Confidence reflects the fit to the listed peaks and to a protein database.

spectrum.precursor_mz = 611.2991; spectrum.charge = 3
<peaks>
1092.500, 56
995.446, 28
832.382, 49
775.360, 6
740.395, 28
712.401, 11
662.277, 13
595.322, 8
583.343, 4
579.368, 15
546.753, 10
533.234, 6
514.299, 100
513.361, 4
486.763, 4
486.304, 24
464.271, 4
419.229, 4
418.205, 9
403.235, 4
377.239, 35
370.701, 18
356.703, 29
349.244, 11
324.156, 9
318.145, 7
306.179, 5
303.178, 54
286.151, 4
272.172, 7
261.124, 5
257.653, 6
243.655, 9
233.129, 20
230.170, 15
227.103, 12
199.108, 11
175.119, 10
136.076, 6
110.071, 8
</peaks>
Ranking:
1. (tmt)-FHPEPYGLEDDQR - 0.99
Calculated monoisotopic mass: 1830.8740 Da | Precursor error: +0.8 ppm | Source protein: Catenin delta 1 (CTNND1, A0ABI8A0H2) | Protein positions: 275-287 | Protein's organism: Felis catus | Stretches of unproven order: none
Ions assigned: 110.071 [immonium H], 136.076 [immonium Y], 175.119 [y1], 199.108 [internal PE-CO], 227.103 [internal PE], 230.170 [tag ion], 233.129 [internal PY-CO], 257.653 [b2 2+], 261.124 [internal PY], 286.151 [y2-NH3], 303.178 [y2], 306.179 [b3 2+], 318.145 [internal PYG], 324.156 [internal PEP], 349.244 [a1], 370.701 [b4 2+], 377.239 [b1], 418.205 [y3], 419.229 [b5 2+], 486.304 [a2], 514.299 [b2], 533.234 [y4], 546.753 [y9 2+], 662.277 [y5], 712.401 [a4], 740.395 [b4], 775.360 [y6], 832.382 [y7], 995.446 [y8], 1092.500 [y9]

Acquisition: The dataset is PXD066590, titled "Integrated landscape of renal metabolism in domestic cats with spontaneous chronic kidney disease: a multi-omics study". Source species: Felis catus. Sample details: material: kidney medulla. The enzyme used for digestion was trypsin. The peptides were measured on Orbitrap Fusion Lumos.